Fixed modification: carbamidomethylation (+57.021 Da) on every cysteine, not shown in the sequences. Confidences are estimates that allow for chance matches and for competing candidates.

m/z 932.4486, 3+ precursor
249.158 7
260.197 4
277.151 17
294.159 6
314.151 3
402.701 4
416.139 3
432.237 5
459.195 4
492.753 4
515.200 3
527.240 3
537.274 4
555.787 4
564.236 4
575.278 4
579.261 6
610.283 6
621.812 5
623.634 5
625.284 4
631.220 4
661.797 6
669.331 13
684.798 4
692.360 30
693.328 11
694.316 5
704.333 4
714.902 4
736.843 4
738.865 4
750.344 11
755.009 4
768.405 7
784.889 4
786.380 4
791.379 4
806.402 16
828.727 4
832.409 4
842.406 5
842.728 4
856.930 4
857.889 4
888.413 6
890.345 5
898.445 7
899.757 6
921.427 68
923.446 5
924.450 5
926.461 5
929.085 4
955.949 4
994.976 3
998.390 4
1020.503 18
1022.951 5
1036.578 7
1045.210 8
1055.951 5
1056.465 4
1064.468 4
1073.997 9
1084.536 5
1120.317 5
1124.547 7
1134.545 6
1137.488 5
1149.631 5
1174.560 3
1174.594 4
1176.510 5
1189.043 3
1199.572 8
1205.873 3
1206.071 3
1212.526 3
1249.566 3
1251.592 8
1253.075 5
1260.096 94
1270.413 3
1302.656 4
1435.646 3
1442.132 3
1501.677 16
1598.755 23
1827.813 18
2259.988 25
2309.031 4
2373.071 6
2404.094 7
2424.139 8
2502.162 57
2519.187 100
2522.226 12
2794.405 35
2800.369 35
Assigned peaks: 249.158 = a2, 260.197 = y2, 277.151 = b2, 416.139 = int. DADN, 432.237 = y4, 459.195 = int. YTGH, 621.812 = b11-NH3(2+), 625.284 = y11(2+), 669.331 = int. PLYTGH, 692.360 = y6, 806.402 = y7, 888.413 = b16(2+), 921.427 = y8, 1020.503 = y9, 1022.951 = y19(2+), 1064.468 = y20-H2O(2+), 1134.545 = y10, 1249.566 = y11, 1251.592 = y23-NH3(2+), 1260.096 = y23(2+), 1435.646 = y13, 2309.031 = y21, 2404.094 = b22-NH3, 2502.162 = y23-NH3, 2519.187 = y23
Peptide: YIPLYTGHVQSTDADNVDNPYGDIK (99%)
Formula: C124H183N31O43
Precursor mass error: +5.5 ppm
Intensity explained: 50%
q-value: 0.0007
Taxon: Mus musculus
Measured neutral mass: 2794.324 Da

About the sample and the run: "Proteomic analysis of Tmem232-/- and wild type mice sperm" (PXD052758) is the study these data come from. This sample is of Mus musculus origin. Proteins were subjected to digestion with trypsin. Which instrument? timsTOF Pro. Multiply charged fragments may be listed at their singly charged m/z, since the data were charge-deconvoluted.